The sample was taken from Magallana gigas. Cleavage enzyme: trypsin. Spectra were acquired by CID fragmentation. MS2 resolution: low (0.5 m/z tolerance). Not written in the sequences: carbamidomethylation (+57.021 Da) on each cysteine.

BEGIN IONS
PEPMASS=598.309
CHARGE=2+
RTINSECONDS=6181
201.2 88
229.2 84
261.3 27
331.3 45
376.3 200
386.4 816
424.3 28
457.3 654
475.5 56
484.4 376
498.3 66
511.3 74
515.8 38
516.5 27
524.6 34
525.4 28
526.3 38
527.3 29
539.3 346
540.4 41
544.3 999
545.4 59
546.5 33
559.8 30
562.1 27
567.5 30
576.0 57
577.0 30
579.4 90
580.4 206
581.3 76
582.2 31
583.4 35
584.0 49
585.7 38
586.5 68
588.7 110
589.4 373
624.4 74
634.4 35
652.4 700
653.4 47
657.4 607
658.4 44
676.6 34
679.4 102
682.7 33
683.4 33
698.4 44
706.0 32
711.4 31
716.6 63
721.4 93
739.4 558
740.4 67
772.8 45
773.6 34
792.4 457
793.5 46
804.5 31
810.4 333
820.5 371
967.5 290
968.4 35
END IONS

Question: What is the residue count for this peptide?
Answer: Peptide length = 10 residues.

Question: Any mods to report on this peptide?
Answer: No modification to report.

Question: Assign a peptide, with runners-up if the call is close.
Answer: DIFYLSAPNR
Est. probability: 99%
Alternative assignments: n/a

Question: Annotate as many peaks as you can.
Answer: 201.2 [a2]; 229.2 [b2]; 376.3 [b3]; 386.4 [y3]; 457.3 [y4]; 484.4 [y8++]; 511.3 [a4]; 526.3 [y5-H2O]; 539.3 [b4]; 540.4 [b4 M+1]; 544.3 [y5]; 545.4 [y5 M+1]; 589.4 [precursor-H2O++]; 624.4 [a5]; 634.4 [b5-H2O]; 652.4 [b5]; 653.4 [b5 M+1]; 657.4 [y6]; 658.4 [y6 M+1]; 711.4 [a6]; 721.4 [b6-H2O]; 739.4 [b6]; 740.4 [b6 M+1]; 792.4 [b7-H2O]; 793.5 [b7-H2O M+1]; 810.4 [b7]; 820.5 [y7]; 967.5 [y8]; 968.4 [y8 M+1]

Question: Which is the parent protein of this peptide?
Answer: Heat shock protein 75 kDa, mitochondrial (A0A8W8LBP7), residues 514 to 523 (shared; other genes: 3).

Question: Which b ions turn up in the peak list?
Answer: b2, b3, b4, b5, b6 and b7.

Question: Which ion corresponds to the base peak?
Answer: m/z 544.3 represents y5, namely the last 5 residues (SAPNR), charge 1+.

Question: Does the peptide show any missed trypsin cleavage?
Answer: Missed cleavages: none.